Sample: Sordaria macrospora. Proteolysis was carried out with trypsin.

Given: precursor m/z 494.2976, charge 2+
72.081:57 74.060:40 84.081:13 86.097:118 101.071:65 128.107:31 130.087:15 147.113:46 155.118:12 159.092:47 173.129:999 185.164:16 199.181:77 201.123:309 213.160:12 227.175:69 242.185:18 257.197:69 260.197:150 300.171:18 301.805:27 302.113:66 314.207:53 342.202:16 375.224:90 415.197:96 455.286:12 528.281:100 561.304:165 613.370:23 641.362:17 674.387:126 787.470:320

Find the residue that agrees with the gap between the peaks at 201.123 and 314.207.
The peaks are 113.084 apart, matching leucine or isoleucine (L/I) with residue mass 113.084.

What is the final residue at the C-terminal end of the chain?
K (lysine).

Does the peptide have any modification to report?
None.

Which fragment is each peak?
147.11 is y1 +K, 260.20 is y2 +L, 375.22 is y3 +D, 561.30 is y4 +W, 674.39 is y5 +L, 787.47 is y6 +L, 201.12 is b2 +TV, 314.21 is b3 +L, 613.37 is b5 +LW, 130.09 is y1-NH3, 242.19 is y2-H2O, 74.06 is a1, 173.13 is a2, 185.16 is int. VL-CO, 199.18 is int. LL-CO, 213.16 is int. VL, 227.18 is int. LL, 300.17 is int. LW, 302.11 is int. WD, 415.20 is int. LWD, 528.28 is int. LLWD, 72.08 is V immonium, 84.08 is K-NH3 immonium, 86.10 is L/I immonium, 159.09 is W immonium

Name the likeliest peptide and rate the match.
{"TVLLWDLK": 0.99}

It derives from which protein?
Histone-binding protein RBBP4-like N-terminal domain-containing protein (SMACR_06531, A0A8S8ZW92), residues 215 to 222.

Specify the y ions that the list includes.
y1, y2, y3, y4, y5 and y6.

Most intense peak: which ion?
The peak at m/z 173.129 comes from a2, that is, the first 2 residues (TV), charge 1+, minus CO.